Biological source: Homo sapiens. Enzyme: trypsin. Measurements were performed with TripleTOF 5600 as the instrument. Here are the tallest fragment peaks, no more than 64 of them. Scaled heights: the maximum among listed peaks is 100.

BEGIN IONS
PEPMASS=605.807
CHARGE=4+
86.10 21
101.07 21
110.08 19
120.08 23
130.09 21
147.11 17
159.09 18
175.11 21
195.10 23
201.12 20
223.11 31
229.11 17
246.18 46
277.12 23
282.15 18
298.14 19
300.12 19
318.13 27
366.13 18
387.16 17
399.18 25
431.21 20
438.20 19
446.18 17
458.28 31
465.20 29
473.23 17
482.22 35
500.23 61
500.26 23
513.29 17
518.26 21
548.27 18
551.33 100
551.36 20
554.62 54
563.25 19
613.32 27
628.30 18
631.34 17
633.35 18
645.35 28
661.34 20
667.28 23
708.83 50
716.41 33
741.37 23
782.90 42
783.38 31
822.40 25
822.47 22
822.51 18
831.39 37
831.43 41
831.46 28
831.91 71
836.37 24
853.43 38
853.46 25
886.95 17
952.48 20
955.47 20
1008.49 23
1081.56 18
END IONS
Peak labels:
147.11: y1 +K
246.18: y2 +V
645.35: y6
853.46: y8 +HA
1081.56: y10 +EV
782.90: y15^2+
831.43: y16^2+ +P
554.62: y16^3+
318.13: b3 +TTD
431.21: b4 +L
130.09: y1-17
886.95: y17-17^2+
300.12: b3-18
500.23: b5-18
613.32: b6-18
741.37: b7-18
86.10: imm. L/I
Rank 1: TTDLSIQPPSADLEVHAGQVDVK (90%)
Calculated mass: 2419.2231 Da | Backbone bonds with an ion: 9 of 22 | Protein match: Protein AHNAK2 (AHNAK2, Q8IVF2) | Taxon: Homo sapiens | Neutral mass: 2419.199 Da | Residues the ladder does not order: T1-D3, S5-Q7, P9-L13, E14-V15, H16-A17, G18-D21